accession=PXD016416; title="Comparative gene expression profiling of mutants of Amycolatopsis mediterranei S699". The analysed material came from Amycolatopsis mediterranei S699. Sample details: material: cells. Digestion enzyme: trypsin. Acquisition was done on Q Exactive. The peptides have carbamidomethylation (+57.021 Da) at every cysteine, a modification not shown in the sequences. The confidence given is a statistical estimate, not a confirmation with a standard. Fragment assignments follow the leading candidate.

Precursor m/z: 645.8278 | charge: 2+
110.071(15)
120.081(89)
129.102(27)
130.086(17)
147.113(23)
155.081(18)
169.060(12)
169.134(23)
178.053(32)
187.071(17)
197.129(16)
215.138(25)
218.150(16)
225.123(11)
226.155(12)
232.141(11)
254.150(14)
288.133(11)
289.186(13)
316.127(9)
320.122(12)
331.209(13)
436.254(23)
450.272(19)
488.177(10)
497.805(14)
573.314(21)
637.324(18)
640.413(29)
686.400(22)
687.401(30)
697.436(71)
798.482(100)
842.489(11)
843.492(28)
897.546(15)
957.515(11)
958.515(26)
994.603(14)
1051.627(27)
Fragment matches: y1 = 147.113, y2 = 218.150, y3 = 289.186, y4 = 436.254, y5 = 573.314, y6 = 686.400, y8 = 842.489, y9 = 957.515, b2 = 187.071, y1-H2O = 129.102, y1-NH3 = 130.086, b2-H2O = 169.060, b3-H2O = 316.127, b5-H2O = 488.177, internal-GFD = 320.122, H immonium = 110.071, F immonium = 120.081
Peptide matches:
1. EGFDGVLHFAAK [very strong]
Modifications: none
Chemical formula: C60H87N15O17
Calculated monoisotopic mass: 1289.6404 Da
Precursor error: +0.5 ppm
Share of listed intensity explained: 38%
Measured neutral mass: 1289.641 Da